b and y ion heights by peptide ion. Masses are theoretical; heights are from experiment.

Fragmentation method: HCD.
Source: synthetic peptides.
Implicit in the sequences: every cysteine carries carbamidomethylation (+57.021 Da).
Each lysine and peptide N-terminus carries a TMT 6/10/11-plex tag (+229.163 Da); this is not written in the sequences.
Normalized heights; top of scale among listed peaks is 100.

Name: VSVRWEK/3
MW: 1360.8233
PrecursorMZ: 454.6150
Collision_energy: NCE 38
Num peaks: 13
329.239 44 b(1)
336.224 58 b(4)^2
346.202 3 y(3)^2
376.276 100 y(1)
416.271 81 b(2)
424.253 5 y(4)^2
429.263 5 b(5)^2
473.787 6 y(5)^2
493.785 22 b(6)^2
505.318 83 y(2)
515.339 35 b(3)
517.303 38 y(6)^2
691.398 54 y(3)

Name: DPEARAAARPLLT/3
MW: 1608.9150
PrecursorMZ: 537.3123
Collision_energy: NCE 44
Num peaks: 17
120.066 7 y(1)
233.150 5 y(2)
345.197 100 b(1)
399.719 6 b(5)^2
435.238 2 b(6)^2
442.250 12 b(2)
443.286 2 y(4)
470.756 7 b(7)^2
506.275 7 b(8)^2
520.322 21 y(10)^2
571.292 26 b(3)
599.388 1 y(5)
633.370 22 y(12)^2
642.330 3 b(4)
670.425 3 y(6)
741.462 4 y(7)
812.499 7 y(8)

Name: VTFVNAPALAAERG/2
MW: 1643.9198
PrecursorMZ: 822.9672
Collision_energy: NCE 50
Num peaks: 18
232.140 39 y(2)
329.239 100 b(1)
344.193 2 y(7)^2
361.183 23 y(3)
430.286 82 b(2)
432.220 13 y(4)
503.257 8 y(5)
577.355 71 b(3)
616.341 4 y(6)
676.423 36 b(4)
687.378 2 y(7)
784.431 10 y(8)
790.466 42 b(5)
855.468 3 y(9)
861.503 17 b(6)
969.511 2 y(10)
1068.580 2 y(11)
1215.648 2 y(12)

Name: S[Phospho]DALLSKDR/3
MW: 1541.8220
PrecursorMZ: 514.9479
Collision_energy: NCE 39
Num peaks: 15
175.119 100 y(1)
324.206 3 y(3)^2
367.722 10 y(4)^2
397.169 4 b(1)
424.264 13 y(5)^2
480.806 7 y(6)^2
512.195 21 b(2)
516.324 68 y(7)^2
573.838 8 y(8)^2
583.233 17 b(3)
627.349 3 b(7)^2
684.862 11 b(8)^2
696.317 9 b(4)
734.436 6 y(4)
847.520 5 y(5)

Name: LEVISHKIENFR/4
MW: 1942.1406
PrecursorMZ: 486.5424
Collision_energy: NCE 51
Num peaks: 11
175.119 13 y(1)
322.187 4 y(2)
343.254 40 b(1)
436.230 7 y(3)
472.297 100 b(2)
518.311 3 y(6)^2
565.273 5 y(4)
571.365 25 b(3)
678.357 6 y(5)
684.449 5 b(4)
771.481 2 b(5)

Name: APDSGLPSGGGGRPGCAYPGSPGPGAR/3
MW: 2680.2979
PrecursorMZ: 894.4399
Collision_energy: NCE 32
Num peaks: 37
175.119 10 y(1)
246.156 1 y(2)
301.207 53 b(1)
398.209 2 y(9)^2
400.230 2 y(4)
513.287 30 b(3)
554.305 8 y(6)
600.319 2 b(4)
657.341 7 b(5)
669.852 20 b(13)^2
672.312 3 y(14)^2
698.358 1 y(8)
750.362 2 y(15)^2
770.425 19 b(6)
795.411 18 y(9)
835.894 2 y(18)^2
862.423 7 b(17)^2
864.405 6 y(19)^2
907.921 2 y(20)^2
943.954 12 b(18)^2
954.509 2 b(8)
956.448 32 y(21)^2
958.474 5 y(10)
1012.990 2 y(22)^2
1020.992 3 b(20)^2
1029.511 3 y(11)
1041.500 7 y(23)^2
1064.508 16 b(21)^2
1068.552 2 b(10)
1085.016 71 y(24)^2
1141.545 6 b(23)^2
1142.530 6 y(25)^2
1191.056 100 y(26)^2
1218.582 3 b(25)^2
1246.563 3 y(13)
1254.100 11 b(26)^2
1343.616 18 y(14)

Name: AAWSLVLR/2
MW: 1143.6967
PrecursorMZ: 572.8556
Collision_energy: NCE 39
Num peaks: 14
175.119 100 y(1)
288.203 8 y(2)
301.207 31 b(1)
372.244 26 b(2)
387.271 4 y(3)
500.355 4 y(4)
558.324 17 b(3)
587.388 9 y(5)
645.356 49 b(4)
758.440 56 b(5)
773.467 11 y(6)
844.504 18 y(7)
857.508 29 b(6)
970.592 8 b(7)